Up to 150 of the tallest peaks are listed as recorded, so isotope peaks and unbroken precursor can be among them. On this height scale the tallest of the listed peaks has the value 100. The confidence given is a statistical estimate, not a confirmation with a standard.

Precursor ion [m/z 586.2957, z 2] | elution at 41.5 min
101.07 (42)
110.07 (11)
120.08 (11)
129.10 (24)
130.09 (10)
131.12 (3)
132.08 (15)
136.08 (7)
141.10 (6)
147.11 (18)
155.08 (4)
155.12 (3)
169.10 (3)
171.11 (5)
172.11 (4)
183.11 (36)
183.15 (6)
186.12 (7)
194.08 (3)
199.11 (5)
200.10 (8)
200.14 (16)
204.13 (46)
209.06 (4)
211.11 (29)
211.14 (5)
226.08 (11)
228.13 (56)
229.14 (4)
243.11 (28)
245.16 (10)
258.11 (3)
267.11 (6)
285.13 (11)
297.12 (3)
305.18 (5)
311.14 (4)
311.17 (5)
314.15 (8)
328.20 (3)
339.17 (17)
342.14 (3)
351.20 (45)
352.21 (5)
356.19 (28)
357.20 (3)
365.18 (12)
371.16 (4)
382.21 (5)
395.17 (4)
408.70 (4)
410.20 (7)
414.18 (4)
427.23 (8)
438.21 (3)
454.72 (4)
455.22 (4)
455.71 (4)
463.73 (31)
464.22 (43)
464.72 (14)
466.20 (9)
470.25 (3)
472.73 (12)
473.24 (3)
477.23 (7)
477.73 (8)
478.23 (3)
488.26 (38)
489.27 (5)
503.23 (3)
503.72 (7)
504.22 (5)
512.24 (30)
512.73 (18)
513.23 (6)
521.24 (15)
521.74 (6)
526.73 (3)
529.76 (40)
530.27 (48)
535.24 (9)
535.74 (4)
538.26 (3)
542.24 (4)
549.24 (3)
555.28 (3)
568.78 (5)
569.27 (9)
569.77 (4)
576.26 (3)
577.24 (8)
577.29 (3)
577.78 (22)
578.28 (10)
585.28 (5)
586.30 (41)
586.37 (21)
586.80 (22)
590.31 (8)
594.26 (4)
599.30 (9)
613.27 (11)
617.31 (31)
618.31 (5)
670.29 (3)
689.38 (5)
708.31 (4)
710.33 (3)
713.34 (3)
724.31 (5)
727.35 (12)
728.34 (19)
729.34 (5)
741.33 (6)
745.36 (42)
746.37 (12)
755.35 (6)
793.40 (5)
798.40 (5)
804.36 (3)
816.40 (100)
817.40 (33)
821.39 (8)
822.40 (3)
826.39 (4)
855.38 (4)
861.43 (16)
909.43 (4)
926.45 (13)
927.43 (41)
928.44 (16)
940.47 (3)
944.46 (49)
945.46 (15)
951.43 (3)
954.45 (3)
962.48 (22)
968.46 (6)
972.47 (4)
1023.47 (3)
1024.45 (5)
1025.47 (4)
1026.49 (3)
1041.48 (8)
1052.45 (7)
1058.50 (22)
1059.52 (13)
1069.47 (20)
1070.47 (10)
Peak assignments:
147.11  y1 +K
204.13  y2 +G
351.20  y3 +F
488.26  y4 +H
617.31  y5 +E
745.36  y6 +Q
816.40  y7 +A
408.70  y7++
944.46  y8 +Q
472.73  y8++
1058.50  y9 +N
529.76  y9++
228.13  b2 +LN
356.19  b3 +Q
427.23  b4 +A
821.39  b7 +QEH
968.46  b8 +F
129.10  y1-H2O
130.09  y1-NH3
186.12  y2-H2O
470.25  y4-H2O
599.30  y5-H2O
727.35  y6-H2O
728.34  y6-NH3
798.40  y7-H2O
926.45  y8-H2O
927.43  y8-NH3
463.73  y8-H2O++
464.22  y8-NH3++
1041.48  y9-NH3
521.24  y9-NH3++
211.11  b2-NH3
339.17  b3-NH3
410.20  b4-NH3
538.26  b5-NH3
804.36  b7-NH3
951.43  b8-NH3
200.14  a2
328.20  a3
793.40  a7
940.47  a8
577.29  precursor-H2O++
577.78  precursor-NH3++
586.30  precursor++
172.11  int(QA-CO)
200.10  int(QA)
243.11  int(NQ)
258.11  int(QE)
267.11  int(EH)
285.13  int(HF)
314.15  int(NQA)
395.17  int(QEH)
414.18  int(EHF)
466.20  int(AQEH)
542.24  int(QEHF)
101.07  immonium Q
110.07  immonium H
120.08  immonium F
229.14  b2 M+1
352.21  y3 M+1
357.20  b3 M+1
464.72  y8-NH3++ M+1
473.24  y8++ M+1
489.27  y4 M+1
521.74  y9-NH3++ M+1
578.28  precursor-NH3++ M+1
586.80  precursor++ M+1
618.31  y5 M+1
729.34  y6-NH3 M+1
746.37  y6 M+1
817.40  y7 M+1
822.40  b7 M+1
928.44  y8-NH3 M+1
945.46  y8 M+1
Possible identities: {"LNQAQEHFGK": "almost certain, 99%"}
Molecular formula: C51H78N16O16
Calculated monoisotopic mass: 1170.5782 Da
Explained intensity: 69%
Bond coverage: 9 of 9
Source protein: Serotransferrin (TF, P02787)
Organism: Homo sapiens
Stretches of unproven order: none

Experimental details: The biological source of the sample is Homo sapiens. These are HCD spectra.